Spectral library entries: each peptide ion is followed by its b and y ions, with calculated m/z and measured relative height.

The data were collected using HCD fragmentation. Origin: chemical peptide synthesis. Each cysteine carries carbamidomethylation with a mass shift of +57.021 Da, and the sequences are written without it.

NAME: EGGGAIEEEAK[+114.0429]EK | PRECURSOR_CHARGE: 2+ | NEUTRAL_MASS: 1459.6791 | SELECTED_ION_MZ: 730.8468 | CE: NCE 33
mass INTENSITY ion
1274.622 3 y11
1217.601 4 y10
1160.579 9 y9
1089.542 45 y8
976.458 100 y7
847.416 38 y6
743.321 2 b8
718.373 20 y5
614.278 3 b7
609.304 2 y10++
589.330 20 y4
545.275 2 y8++
518.293 20 y3
485.235 4 b6
372.151 17 b5
301.114 6 b4
276.155 5 y2
187.071 2 b2
147.113 5 y1
END

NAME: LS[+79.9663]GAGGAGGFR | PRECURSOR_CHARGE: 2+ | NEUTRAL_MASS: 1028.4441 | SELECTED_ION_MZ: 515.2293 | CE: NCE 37
mass INTENSITY ion
916.367 2 y10
749.369 31 y9
692.347 22 y8
621.310 100 y7
564.289 34 y6
507.267 21 y5
436.230 42 y4
379.209 5 y3
338.111 2 b3
322.187 3 y2
282.648 1 y6++
281.090 5 b2
254.137 2 y5++
175.119 26 y1
END

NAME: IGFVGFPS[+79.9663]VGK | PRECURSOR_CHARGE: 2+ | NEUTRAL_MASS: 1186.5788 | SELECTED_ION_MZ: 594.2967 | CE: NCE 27
mass INTENSITY ion
1074.502 32 y10
1017.481 9 y9
870.412 39 y8
771.344 100 y7
714.322 13 y6
621.340 9 b6
567.254 28 y5
509.244 8 y9++
474.271 6 b5
435.710 3 y8++
417.250 17 b4
318.181 77 b3
303.203 4 y3
204.134 8 y2
171.113 17 b2
147.113 6 y1
END

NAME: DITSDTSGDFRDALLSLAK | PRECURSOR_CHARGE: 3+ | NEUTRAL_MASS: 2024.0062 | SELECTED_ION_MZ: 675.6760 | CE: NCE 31
mass INTENSITY ion
1133.668 2 y10
898.955 100 y17++
848.431 44 y16++
830.498 1 y8
804.915 26 y15++
747.402 24 y14++
715.471 2 y7
696.878 8 y13++
653.362 5 y12++
567.338 16 y10++
531.350 2 y5
418.266 6 y4
331.234 4 y3
330.166 6 b3
229.118 25 b2
218.150 10 y2
147.113 7 y1
END

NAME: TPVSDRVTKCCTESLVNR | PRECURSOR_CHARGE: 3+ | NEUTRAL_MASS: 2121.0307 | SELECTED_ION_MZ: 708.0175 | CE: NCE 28
mass INTENSITY ion
1138.498 17 y9
1010.999 25 y17++
984.547 17 b9
978.467 37 y8
974.467 12 b17++
962.472 96 y16++
917.445 23 b16++
912.938 100 y15++
856.452 13 b8
818.437 38 y7
811.909 15 y13++
755.405 13 b7
717.389 29 y6
652.808 15 b11++
588.346 37 y5
572.793 23 b10++
569.753 15 y9++
492.777 17 b9++
388.230 17 y3
298.176 17 b3
289.162 23 y2
199.108 25 b2
175.119 37 y1
END

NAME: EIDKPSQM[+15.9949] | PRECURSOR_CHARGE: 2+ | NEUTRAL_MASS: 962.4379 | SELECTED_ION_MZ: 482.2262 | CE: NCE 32
mass INTENSITY ion
721.319 24 y6
670.341 2 b6
606.292 7 y5
478.197 30 y4
381.144 3 y3
294.112 4 y2
243.134 2 b2
166.053 100 y1
END

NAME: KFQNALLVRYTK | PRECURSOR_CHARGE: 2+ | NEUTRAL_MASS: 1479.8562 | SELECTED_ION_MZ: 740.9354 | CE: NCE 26
mass INTENSITY ion
1352.769 12 y11
1205.700 21 y10
1077.641 18 y9
1070.647 5 b9
963.599 10 y8
914.546 7 b8
892.561 16 y7
815.477 5 b7
779.477 16 y6
702.393 6 b6
676.888 100 y11++
667.883 25 b11++
666.393 12 y5
617.359 8 b10++
603.354 20 y10++
589.309 8 b5
567.325 15 y4
535.827 5 b9++
411.224 3 y3
404.229 6 b3
276.171 8 b2
248.160 5 y2
147.113 8 y1
END